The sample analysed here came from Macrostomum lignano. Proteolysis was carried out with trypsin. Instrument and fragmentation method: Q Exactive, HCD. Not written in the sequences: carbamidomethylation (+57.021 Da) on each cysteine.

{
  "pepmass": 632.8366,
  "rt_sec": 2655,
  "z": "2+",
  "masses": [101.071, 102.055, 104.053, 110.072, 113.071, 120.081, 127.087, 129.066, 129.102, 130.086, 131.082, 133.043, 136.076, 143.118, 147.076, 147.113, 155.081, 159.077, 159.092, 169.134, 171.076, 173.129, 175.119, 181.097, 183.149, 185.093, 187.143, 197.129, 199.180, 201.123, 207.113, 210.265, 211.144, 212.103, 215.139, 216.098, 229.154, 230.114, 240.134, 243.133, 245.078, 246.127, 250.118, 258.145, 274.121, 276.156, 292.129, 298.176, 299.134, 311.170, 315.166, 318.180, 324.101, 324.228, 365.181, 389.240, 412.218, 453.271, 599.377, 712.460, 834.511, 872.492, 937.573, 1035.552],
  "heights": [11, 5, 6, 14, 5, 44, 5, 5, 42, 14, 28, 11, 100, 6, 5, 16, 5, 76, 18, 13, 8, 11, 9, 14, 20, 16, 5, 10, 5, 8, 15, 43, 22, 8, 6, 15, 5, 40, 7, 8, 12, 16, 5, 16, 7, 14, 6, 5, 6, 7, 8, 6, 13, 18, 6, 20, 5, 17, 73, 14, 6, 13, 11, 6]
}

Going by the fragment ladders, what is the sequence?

Precursor m/z = 632.8366, charge = 2+, neutral mass = 1263.659 Da.

Stepping through the y ions from the C-terminus, beginning from water plus a proton (19.018):
y1 147.113: +128.095 = K
y2 276.156: +129.043 = E
y3 389.240: +113.084 = L/I
y5 599.377: +210.137 = perhaps L/I + P (order unknown)
y6 712.460: +113.083 = L/I
y7 872.492: +160.032 = C(+57.02)
y8 1035.552: +163.060 = Y
The whole peptide (MH+) lies 229.11 above the last y ion, matching perhaps Q + T (order unknown)

The b ladder begins at 1.007 (a proton) and is read from the N-terminus:
b2 159.077: +158.070 = perhaps A + S, or G + T (order unknown)
b3 230.114: +71.037 = A

Combined: {158.070}AYCL{210.137}LEK. These steps give only the mass of each gap. Mass does not tell L from I, so L stands for either.

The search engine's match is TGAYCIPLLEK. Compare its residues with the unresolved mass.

TG accounts for the 158.070 gap (calc. 158.069).
PL accounts for the 210.137 gap (calc. 210.137).
Total: 1263.653 Da calculated, 1263.659 Da from the precursor.

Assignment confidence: 99%
Marked peaks:
ion	m/z
imm Y	136.076
b2	159.077
y5	599.377
y1-H2O	129.102
b3	230.114
a2	131.082
internal-IP	211.144
y3	389.240
internal-IP-CO	183.149
internal-IPL	324.228
internal-PLLE	453.271
internal-CI-CO	246.127
y1	147.113
y2-H2O	258.145
y6	712.460
y1-NH3	130.086
y2	276.156
y7	872.492
internal-YC	324.101
imm C(cam)	133.043
internal-GA-CO	101.071
internal-LE	243.133
b3-H2O	212.103
internal-CI	274.121
y8	1035.552
internal-GAY	292.129
internal-LE-CO	215.139
imm E	102.055
internal-GA	129.066